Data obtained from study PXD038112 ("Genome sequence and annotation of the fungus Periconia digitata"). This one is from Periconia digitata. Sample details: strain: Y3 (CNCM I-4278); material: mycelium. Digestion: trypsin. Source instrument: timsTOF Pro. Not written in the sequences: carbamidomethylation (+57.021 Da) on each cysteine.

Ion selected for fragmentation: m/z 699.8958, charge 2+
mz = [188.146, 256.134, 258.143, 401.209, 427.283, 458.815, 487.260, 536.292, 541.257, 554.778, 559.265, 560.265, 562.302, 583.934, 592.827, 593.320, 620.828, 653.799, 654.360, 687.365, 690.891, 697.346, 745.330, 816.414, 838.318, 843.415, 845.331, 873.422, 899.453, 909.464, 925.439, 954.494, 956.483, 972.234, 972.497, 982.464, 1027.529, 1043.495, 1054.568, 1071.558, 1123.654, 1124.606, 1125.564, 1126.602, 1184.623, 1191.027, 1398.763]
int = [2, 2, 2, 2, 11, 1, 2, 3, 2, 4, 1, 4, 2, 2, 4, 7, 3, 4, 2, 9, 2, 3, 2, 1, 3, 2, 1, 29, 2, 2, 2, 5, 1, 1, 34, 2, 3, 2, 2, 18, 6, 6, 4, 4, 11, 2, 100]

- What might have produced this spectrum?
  {"TLLVVGEKPGEEK": "99%"}

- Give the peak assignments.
  - y2-H2O, 258.143
- b4, 427.283
- y10 2+, 536.292
- y5-H2O, 541.257
- y5, 559.265
- y11 2+, 592.827
- y6, 687.365
- p-H2O 2+, 690.891
- y7, 816.414
- y8, 873.422
- y9-H2O, 954.494
- y9, 972.497
- y10, 1071.558
- b11, 1123.654

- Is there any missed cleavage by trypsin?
  The peptide contains none.